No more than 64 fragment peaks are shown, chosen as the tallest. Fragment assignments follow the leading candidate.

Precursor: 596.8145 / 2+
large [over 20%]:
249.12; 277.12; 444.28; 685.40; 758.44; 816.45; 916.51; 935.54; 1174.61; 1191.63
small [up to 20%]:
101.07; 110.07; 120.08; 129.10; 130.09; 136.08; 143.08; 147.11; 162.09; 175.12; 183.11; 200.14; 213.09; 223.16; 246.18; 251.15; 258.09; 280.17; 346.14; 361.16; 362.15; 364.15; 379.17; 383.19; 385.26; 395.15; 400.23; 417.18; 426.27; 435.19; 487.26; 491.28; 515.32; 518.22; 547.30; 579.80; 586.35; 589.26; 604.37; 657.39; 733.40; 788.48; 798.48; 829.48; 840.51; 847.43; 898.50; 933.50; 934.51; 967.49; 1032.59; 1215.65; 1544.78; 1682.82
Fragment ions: y1 +K (147.11) | y2 +V (246.18) | y4 +PT (444.28) | y5 +A (515.32) | y7 +AA (657.39) | y8 +T (758.44) | y9 +A (829.48) | y10 +S (916.51) | b2 +(+26)-SY (277.12) | b3 +S (364.15) | b4 +A (435.19) | y1-18 (129.10) | y1-17 (130.09) | y4-18 (426.27) | y10-18 (898.50) | b3-18 (346.14) | b4-18 (417.18) | b5-18 (518.22) | b6-18 (589.26) | a2 (249.12) | internal AA (143.08) | immonium Y (136.08)
Leading candidate: (+26)-SYSATAAAPTVK
Reliability: 0.70

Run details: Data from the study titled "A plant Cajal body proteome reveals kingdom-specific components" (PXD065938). Organism of origin: Nicotiana benthamiana. The sample: material: leaf nuclear fractions and isolated Cajal bodies; extract: fluorescence-activated sorted nuclei and particles, crosslink reversed; method: label-free, Orbitrap Exploris 480, top20 HCD; pooled peak list. Enzyme used for proteolysis: trypsin. The software merged each recognised isotope cluster into one peak at charge 1.